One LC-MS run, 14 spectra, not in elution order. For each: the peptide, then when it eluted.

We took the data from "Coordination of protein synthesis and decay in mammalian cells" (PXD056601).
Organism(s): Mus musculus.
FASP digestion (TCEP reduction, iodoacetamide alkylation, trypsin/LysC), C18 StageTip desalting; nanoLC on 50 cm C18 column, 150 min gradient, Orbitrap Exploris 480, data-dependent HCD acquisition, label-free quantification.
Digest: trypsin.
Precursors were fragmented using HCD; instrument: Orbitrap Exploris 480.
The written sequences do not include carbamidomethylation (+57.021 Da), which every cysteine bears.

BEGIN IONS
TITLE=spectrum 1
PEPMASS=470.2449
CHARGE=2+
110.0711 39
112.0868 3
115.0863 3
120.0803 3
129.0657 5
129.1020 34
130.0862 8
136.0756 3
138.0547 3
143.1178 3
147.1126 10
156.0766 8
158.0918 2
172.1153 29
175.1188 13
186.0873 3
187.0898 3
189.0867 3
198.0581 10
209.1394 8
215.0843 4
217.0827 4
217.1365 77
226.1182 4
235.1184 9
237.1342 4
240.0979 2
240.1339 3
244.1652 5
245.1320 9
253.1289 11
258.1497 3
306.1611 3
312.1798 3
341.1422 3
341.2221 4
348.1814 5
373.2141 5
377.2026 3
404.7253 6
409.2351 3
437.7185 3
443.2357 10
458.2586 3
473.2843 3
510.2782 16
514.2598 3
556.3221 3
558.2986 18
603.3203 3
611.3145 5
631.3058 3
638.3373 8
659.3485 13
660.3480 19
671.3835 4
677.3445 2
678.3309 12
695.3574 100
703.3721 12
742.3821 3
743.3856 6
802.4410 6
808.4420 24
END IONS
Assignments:
110.0711 imm H
112.0868 imm R-NH3
156.0766 y1+
158.0918 GQ-CO internal
186.0873 GQ internal
217.1365 a2+
235.1184 y2-H2O+
245.1320 b2+
253.1289 y2+
348.1814 y6++
404.7253 y7++
409.2351 y3+
443.2357 GQTR internal
510.2782 y4+
638.3373 y5+
677.3445 y6-H2O+
678.3309 y6-NH3+
695.3574 y6+
808.4420 y7+
Candidate: MLGQTRPH
Probability: 0.99
Elution time: 39.8 minutes

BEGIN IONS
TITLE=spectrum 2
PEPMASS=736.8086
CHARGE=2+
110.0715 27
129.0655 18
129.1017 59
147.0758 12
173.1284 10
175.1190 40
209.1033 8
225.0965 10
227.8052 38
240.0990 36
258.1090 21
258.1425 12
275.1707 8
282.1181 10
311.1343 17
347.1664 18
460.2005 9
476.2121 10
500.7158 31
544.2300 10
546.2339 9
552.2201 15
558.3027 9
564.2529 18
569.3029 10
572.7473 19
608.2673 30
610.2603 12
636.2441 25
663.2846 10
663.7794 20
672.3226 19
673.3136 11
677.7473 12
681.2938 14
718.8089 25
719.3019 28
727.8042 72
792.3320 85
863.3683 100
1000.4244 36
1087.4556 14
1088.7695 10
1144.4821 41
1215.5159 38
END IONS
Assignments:
110.0715 imm H
129.0655 AG internal
175.1190 y1+
209.1033 HA internal
225.0965 SH internal
240.0990 b2-H2O+
258.1090 b2+
282.1181 GSH internal
311.1343 b3-H2O+
347.1664 y3+
476.2121 y4+
500.7158 y9++
544.2300 y10++
572.7473 y11++
608.2673 y12++
610.2603 b6+
636.2441 y5+
663.2846 b7-H2O+
663.7794 y13-NH3++
681.2938 b7+
727.8042 prec-H2O++
792.3320 y7+
863.3683 y8+
1000.4244 y9+
1087.4556 y10+
1144.4821 y11+
1215.5159 y12+
Candidate: EQAGSHAGVCEGDR
Probability: 0.99
Elution time: 35.3 minutes

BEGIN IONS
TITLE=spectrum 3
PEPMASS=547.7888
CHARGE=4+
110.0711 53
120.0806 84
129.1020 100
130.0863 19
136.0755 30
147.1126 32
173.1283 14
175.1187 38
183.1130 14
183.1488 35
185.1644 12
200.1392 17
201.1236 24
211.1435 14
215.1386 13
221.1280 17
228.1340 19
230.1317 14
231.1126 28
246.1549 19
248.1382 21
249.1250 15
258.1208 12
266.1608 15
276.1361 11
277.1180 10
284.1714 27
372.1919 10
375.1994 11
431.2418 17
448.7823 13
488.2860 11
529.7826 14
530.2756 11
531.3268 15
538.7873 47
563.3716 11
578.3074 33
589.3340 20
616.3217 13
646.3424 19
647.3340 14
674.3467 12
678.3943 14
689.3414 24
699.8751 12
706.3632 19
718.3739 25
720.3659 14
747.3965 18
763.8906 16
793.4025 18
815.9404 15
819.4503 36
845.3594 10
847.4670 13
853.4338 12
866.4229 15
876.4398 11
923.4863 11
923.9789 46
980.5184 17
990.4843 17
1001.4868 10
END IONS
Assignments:
175.1187 y1+
246.1549 y2+
375.1994 y3+
488.2860 y4+
589.3340 y5+
616.3217 y16+++
718.3739 y6+
815.9404 y14++
923.9789 y16++
980.5184 y17++
Candidate: MPLSEASDRELLKETIEAR
Probability: 0.99
Elution time: 92.4 minutes

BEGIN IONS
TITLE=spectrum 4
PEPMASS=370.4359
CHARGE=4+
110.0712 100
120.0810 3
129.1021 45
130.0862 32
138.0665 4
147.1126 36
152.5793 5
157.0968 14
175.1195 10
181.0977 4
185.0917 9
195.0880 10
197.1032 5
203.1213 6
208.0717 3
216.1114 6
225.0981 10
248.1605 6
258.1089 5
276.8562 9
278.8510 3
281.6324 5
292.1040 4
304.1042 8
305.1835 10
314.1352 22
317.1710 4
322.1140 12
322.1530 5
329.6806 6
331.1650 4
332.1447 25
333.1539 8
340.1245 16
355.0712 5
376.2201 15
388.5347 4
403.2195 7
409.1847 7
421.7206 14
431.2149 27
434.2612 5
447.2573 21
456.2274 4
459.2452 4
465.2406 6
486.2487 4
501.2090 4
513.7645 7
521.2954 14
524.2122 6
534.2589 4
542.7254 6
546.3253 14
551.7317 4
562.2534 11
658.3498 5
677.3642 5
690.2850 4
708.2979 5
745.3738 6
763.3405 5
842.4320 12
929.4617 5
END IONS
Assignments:
110.0712 imm H
129.1021 y1-H2O+
130.0862 y1-NH3+
147.1126 y1+
322.1140 DSH-H2O internal
322.1530 SHP internal
329.6806 y6++
340.1245 DSH internal
388.5347 y11+++
409.1847 SHPS internal
421.7206 y8++
434.2612 y4+
456.2274 y9-H2O++
465.2406 y9++
513.7645 y10++
521.2954 y5+
658.3498 y6+
745.3738 y7+
842.4320 y8+
929.4617 y9+
Candidate: IDSHPSPSHSSTVK
Probability: 0.99
Elution time: 35.8 minutes

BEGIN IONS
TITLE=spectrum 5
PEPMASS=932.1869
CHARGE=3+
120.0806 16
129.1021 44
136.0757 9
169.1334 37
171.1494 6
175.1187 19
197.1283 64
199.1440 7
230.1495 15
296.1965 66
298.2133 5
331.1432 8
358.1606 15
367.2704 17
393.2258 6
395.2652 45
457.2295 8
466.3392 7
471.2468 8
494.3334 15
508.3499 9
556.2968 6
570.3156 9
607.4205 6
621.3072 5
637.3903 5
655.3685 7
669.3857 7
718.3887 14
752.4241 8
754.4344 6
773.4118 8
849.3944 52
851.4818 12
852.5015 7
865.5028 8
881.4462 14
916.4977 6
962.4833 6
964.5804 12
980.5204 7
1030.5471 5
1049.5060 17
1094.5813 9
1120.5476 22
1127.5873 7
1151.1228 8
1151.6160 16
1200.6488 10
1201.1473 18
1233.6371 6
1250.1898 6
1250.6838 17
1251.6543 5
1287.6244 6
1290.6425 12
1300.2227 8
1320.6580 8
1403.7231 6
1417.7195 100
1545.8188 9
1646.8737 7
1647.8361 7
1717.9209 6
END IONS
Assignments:
169.1334 a2+
171.1494 VV-CO internal
175.1187 y1+
197.1283 b2+
199.1440 VV internal
230.1495 TK internal
296.1965 b3+
298.2133 VVV internal
358.1606 LED internal
367.2704 a4+
395.2652 b4+
457.2295 VLED internal
466.3392 a5+
471.2468 LEDI internal
494.3334 b5+
508.3499 PVVVL internal
607.4205 b6+
621.3072 y5+
637.3903 PVVVLE internal
773.4118 y14++
849.3944 y7+
851.4818 b8+
962.4833 y8+
964.5804 b9+
1049.5060 y9+
1094.5813 y20++
1120.5476 y10+
1151.1228 y21++
1151.6160 y21++ M+1
1200.6488 y22++
1201.1473 y22++ M+1
1233.6371 y11+
1250.1898 y23++
1250.6838 y23++ M+1
1320.6580 y12+
1417.7195 y13+
1545.8188 y14+
1646.8737 y15+
1717.9209 y16+
Candidate: VPVVVLEDILATKPSIASLPMMSLDR
Probability: 0.99
Elution time: 133.1 minutes

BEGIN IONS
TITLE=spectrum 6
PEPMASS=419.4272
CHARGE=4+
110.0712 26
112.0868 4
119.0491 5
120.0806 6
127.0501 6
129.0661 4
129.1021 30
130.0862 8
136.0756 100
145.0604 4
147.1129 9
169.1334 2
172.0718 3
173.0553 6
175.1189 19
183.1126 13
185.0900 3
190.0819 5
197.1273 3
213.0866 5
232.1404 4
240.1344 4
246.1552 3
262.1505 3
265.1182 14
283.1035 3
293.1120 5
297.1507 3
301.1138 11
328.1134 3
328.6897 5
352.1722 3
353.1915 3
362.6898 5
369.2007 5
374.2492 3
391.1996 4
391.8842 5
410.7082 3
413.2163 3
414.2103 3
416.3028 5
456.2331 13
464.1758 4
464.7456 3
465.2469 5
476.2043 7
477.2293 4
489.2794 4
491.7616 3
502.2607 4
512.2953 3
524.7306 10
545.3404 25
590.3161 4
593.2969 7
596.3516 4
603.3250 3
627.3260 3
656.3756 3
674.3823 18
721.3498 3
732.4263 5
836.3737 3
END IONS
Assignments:
110.0712 imm H
112.0868 imm R-NH3
136.0756 imm Y
145.0604 a2+
173.0553 b2+
175.1189 y1+
185.0900 PD-CO internal
213.0866 PD internal
232.1404 y2+
283.1035 b3-H2O+
297.1507 y5++
301.1138 b3+
328.1134 PDD internal
352.1722 y3-NH3+
369.2007 y3+
456.2331 y4+
464.1758 b4+
476.2043 y8++
524.7306 y9++
593.2969 y5+
721.3498 y6+
836.3737 y7+
Candidate: DGQYYPDDQHSHGR
Probability: 0.99
Elution time: 41.1 minutes

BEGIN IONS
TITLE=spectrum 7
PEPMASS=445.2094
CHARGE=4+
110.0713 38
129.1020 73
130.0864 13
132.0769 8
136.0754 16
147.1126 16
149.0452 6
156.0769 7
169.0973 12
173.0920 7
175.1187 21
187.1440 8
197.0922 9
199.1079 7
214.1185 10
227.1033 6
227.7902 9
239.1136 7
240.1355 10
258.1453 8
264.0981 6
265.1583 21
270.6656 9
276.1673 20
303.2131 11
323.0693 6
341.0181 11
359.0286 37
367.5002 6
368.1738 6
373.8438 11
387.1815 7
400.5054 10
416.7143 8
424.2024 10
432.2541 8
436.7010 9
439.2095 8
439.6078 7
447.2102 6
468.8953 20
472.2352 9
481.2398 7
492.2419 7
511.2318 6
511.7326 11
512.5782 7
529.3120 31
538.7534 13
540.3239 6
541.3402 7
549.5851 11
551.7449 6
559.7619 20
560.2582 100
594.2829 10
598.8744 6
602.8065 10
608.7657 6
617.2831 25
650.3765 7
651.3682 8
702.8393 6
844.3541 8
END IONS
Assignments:
110.0713 imm H
129.1020 y1-H2O+
130.0864 y1-NH3+
136.0754 imm Y
147.1126 y1+
258.1453 y2-NH3+
270.6656 y4++
416.7143 y6++
468.8953 y11+++
472.2352 y7-H2O++
481.2398 y7++
512.5782 y12+++
538.7534 y8++
540.3239 y4+
594.2829 y9-NH3++
602.8065 y9++
702.8393 y11++
Candidate: NQMAEKDEYEHKQK
Probability: 0.99
Elution time: 34.7 minutes

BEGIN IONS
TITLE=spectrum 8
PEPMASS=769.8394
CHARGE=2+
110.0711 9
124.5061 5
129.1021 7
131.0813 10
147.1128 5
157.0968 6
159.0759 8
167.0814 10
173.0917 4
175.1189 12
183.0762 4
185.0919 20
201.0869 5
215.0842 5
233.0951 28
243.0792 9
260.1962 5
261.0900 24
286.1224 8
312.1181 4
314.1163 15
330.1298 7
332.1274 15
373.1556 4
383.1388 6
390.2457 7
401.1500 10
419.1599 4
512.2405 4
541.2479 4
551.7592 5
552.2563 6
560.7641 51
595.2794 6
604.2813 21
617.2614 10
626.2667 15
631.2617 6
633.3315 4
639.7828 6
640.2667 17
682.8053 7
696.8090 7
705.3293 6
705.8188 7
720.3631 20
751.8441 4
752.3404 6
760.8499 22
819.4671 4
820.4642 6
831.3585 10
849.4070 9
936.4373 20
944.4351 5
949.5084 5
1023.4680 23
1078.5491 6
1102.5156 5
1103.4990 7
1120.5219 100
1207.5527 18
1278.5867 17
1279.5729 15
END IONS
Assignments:
131.0813 AS-CO internal
157.0968 SP-CO internal
159.0759 AS internal
167.0814 SP-H2O internal
175.1189 y1+
185.0919 SP internal
233.0951 a2+
243.0792 b2-H2O+
261.0900 b2+
314.1163 b3-H2O+
332.1274 b3+
390.2457 y3+
401.1500 b4-H2O+
419.1599 b4+
512.2405 y9++
551.7592 y10-H2O++
552.2563 y10-NH3++
560.7641 y10++
595.2794 y11-H2O++
604.2813 y11++
633.3315 y5+
696.8090 y13-NH3++
720.3631 y6+
849.4070 y7+
936.4373 y8+
1023.4680 y9+
1102.5156 y10-H2O+
1103.4990 y10-NH3+
1120.5219 y10+
1207.5527 y11+
1278.5867 y12+
Candidate: EMASPSSESNESKR
Probability: 0.99
Elution time: 36.6 minutes

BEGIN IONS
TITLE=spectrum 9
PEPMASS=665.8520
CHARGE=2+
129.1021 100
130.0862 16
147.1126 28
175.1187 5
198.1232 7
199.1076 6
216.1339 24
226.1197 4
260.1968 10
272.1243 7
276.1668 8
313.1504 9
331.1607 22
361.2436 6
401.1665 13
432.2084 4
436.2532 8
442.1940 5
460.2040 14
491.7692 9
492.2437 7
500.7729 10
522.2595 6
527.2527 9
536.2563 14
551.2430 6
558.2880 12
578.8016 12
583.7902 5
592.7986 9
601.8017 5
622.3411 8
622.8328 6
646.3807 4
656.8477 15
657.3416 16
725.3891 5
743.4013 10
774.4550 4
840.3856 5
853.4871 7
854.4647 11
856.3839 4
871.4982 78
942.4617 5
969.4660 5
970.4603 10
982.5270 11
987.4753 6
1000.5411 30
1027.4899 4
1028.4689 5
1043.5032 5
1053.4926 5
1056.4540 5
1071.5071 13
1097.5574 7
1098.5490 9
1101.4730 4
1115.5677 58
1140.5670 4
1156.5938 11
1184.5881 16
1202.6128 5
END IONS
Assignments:
129.1021 y1-H2O+
130.0862 y1-NH3+
147.1126 y1+
198.1232 b2-H2O+
199.1076 b2-NH3+
216.1339 b2+
226.1197 PQ internal
260.1968 y2+
313.1504 b3-H2O+
331.1607 b3+
361.2436 y3+
432.2084 a4+
436.2532 y7++
442.1940 b4-H2O+
460.2040 b4+
491.7692 y8-H2O++
500.7729 y8++
527.2527 b9-H2O++
536.2563 b9++
558.2880 y9++
583.7902 b10-H2O++
592.7986 b10++
622.3411 y10++
656.8477 prec-H2O++
657.3416 prec-NH3++
725.3891 PQRETL internal
853.4871 y7-H2O+
854.4647 y7-NH3+
871.4982 y7+
942.4617 a8+
970.4603 b8+
982.5270 y8-H2O+
1000.5411 y8+
1053.4926 b9-H2O+
1071.5071 b9+
1097.5574 y9-H2O+
1098.5490 y9-NH3+
1115.5677 y9+
1156.5938 a10+
1184.5881 b10+
Candidate: SKDEPQRETLK
Probability: 0.99
Elution time: 34.8 minutes

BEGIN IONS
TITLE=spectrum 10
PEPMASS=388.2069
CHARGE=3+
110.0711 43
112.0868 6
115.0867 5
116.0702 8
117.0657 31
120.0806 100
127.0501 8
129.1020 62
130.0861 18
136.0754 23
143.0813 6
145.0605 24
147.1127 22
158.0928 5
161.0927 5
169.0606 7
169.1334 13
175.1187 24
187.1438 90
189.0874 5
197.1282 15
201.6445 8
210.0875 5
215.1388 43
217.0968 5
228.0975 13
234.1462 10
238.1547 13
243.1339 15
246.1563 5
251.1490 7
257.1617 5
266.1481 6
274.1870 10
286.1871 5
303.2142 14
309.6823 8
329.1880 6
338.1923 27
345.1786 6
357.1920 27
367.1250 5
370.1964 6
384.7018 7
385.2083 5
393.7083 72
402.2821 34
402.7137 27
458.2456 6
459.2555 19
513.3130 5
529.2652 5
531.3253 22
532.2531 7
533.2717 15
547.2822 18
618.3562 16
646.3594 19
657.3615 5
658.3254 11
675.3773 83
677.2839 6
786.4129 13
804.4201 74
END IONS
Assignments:
112.0868 imm R-NH3
117.0657 a2+
127.0501 b2-H2O+
129.1020 y1-H2O+
130.0861 y1-NH3+
145.0605 b2+
147.1127 y1+
161.0927 ST-CO internal
187.1438 TL-CO internal
189.0874 ST internal
197.1282 TL-H2O internal
201.6445 y3++
215.1388 TL internal
228.0975 b3-H2O+
243.1339 LE internal
257.1617 y4-H2O++
286.1871 y2-NH3+
303.2142 y2+
309.6823 y5++
329.1880 y6-H2O++
338.1923 y6++
393.7083 y7-H2O++
402.2821 y3+
402.7137 y7++
459.2555 y8++
513.3130 y4-H2O+
531.3253 y4+
618.3562 y5+
657.3615 y6-H2O+
675.3773 y6+
786.4129 y7-H2O+
804.4201 y7+
Candidate: GSTLEGSEVRK
Probability: 0.99
Elution time: 39.6 minutes

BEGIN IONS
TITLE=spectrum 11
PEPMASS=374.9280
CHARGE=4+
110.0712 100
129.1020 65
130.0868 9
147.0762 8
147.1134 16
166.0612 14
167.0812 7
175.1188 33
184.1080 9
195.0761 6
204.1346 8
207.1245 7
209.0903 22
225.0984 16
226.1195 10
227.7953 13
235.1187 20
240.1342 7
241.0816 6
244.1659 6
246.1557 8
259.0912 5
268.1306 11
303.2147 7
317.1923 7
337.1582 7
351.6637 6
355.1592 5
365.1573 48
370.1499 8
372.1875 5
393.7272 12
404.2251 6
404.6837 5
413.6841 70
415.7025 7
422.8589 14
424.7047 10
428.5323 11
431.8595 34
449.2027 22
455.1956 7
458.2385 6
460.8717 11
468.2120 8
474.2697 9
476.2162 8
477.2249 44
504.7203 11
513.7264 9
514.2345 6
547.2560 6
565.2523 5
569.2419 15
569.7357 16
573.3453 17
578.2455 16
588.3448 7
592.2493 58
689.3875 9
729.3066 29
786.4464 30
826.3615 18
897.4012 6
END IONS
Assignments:
110.0712 imm H
175.1188 y1+
207.1245 PH-CO internal
235.1187 PH internal
241.0816 EE-H2O internal
246.1557 y2+
259.0912 EE internal
317.1923 y3+
365.1573 y6++
372.1875 NKE internal
404.6837 y7-H2O++
413.6841 y7++
428.5323 y11+++
449.2027 y8++
477.2249 y4+
504.7203 y9-H2O++
513.7264 y9++
569.2419 y10-H2O++
569.7357 y10-NH3++
578.2455 y10++
592.2493 y5+
729.3066 y6+
826.3615 y7+
897.4012 y8+
Candidate: VNKEEAPHDCAAR
Probability: 0.99
Elution time: 33.5 minutes

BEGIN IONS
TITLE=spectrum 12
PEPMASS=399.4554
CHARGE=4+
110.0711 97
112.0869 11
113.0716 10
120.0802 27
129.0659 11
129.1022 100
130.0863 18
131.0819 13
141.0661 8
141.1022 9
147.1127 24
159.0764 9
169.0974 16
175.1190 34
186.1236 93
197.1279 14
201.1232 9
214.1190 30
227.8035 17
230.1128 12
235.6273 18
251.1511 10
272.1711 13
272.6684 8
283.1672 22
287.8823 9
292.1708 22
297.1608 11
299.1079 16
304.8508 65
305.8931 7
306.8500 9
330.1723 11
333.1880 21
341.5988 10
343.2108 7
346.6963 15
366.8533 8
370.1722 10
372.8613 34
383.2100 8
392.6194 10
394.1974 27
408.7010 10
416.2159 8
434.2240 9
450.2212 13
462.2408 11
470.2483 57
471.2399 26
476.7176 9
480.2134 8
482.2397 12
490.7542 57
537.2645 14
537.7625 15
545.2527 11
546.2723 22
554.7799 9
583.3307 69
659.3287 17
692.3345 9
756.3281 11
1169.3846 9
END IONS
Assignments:
110.0711 imm H
112.0869 imm R-NH3
131.0819 a2+
141.0661 b2-H2O+
159.0764 b2+
175.1190 y1+
230.1128 GTA internal
272.1711 y2+
283.1672 y4++
370.1722 b4-H2O+
383.2100 y6++
462.2408 y8++
482.2397 y9-NH3++
490.7542 y9++
546.2723 y10-NH3++
554.7799 y10++
Candidate: GTTQVQGGTAEHRPR
Probability: 0.99
Elution time: 34.9 minutes

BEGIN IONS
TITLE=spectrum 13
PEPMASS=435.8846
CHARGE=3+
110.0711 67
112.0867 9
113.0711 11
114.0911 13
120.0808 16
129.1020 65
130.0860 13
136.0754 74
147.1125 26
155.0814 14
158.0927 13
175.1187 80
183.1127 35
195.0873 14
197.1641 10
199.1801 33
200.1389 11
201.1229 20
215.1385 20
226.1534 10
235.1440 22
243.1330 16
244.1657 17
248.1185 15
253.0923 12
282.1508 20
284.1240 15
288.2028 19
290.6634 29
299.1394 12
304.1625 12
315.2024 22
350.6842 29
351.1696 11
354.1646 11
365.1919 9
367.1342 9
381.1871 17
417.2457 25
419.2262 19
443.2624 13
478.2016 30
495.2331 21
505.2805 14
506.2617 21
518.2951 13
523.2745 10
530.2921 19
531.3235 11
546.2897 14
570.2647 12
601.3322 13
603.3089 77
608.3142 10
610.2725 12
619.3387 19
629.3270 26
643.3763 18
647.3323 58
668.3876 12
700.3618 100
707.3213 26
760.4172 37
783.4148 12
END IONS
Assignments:
112.0867 imm R-NH3
136.0754 imm Y
158.0927 y1-NH3+
175.1187 y1+
284.1240 EGP internal
304.1625 y2+
350.6842 y6++
417.2457 y3+
603.3089 y5+
700.3618 y6+
Candidate: KYQEGPDAIER
Probability: 0.99
Elution time: 48.0 minutes

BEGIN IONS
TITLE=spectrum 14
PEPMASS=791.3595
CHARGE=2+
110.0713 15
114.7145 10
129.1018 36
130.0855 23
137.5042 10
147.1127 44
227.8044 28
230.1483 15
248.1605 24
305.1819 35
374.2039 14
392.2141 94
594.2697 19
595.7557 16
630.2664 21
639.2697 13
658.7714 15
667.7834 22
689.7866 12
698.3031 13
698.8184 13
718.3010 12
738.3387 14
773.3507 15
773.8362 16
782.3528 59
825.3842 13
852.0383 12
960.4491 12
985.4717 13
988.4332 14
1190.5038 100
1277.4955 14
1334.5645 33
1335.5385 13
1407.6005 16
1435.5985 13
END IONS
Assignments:
110.0713 imm H
129.1018 y1-H2O+
130.0855 y1-NH3+
147.1127 y1+
230.1483 y2-H2O+
248.1605 y2+
305.1819 y3+
374.2039 y4-H2O+
392.2141 y4+
594.2697 y6+
595.7557 b10++
630.2664 b11-H2O++
639.2697 b11++
658.7714 b12-H2O++
667.7834 b12++
689.7866 y12-NH3++
698.3031 y12++
718.3010 b13++
738.3387 b6+
782.3528 prec-H2O++
825.3842 b7+
960.4491 a8+
988.4332 b8+
1190.5038 b10+
1334.5645 b12+
1407.6005 a13+
1435.5985 b13+
Candidate: SVHREESYSDSGTK
Probability: 0.99
Elution time: 33.1 minutes